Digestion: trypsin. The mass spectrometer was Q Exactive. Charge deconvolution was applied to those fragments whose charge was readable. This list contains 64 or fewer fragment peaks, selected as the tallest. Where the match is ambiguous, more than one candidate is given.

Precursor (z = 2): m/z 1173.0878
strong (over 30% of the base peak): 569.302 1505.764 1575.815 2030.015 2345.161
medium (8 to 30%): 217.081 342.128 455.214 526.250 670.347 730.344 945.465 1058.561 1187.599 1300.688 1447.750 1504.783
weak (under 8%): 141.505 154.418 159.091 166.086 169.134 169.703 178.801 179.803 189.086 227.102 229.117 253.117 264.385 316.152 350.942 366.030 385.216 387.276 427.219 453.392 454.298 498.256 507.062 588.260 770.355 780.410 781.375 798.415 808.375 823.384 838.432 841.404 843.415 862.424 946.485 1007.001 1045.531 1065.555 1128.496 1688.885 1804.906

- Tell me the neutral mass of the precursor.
  2344.161 Da, calculated as (m/z − 1.00728) × 2.

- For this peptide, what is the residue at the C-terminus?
  Lysine [K].

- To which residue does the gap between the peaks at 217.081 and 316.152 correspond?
  Gap of 99.071 observed, consistent with residue mass 99.068 for valine (V).

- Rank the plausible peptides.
  SEVPEDLAGFIELFQTPSHTK
Est. probability: 99%

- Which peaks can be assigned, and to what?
  2030.015: y18; 1575.815: y14; 569.302: y5; 2345.161: precursor; 342.128: int. PED; 1187.599: y10; 1504.783: y13; 217.081: b2; 1300.688: y11; 1058.561: y9; 945.465: y8; 670.347: y6; 526.250: int. PEDLA; 455.214: int. EVPE; 1447.750: y12; 1688.885: y15; 227.102: int. PE; 770.355: b7; 798.415: y7; 189.086: a2; 1007.001: y18-NH3²⁺; 841.404: b8; 781.375: y7-NH3; 780.410: y7-H2O; 823.384: b8-H2O; 385.216: y3; 316.152: b3; 229.117: int. EV

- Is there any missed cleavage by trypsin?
  No missed cleavages.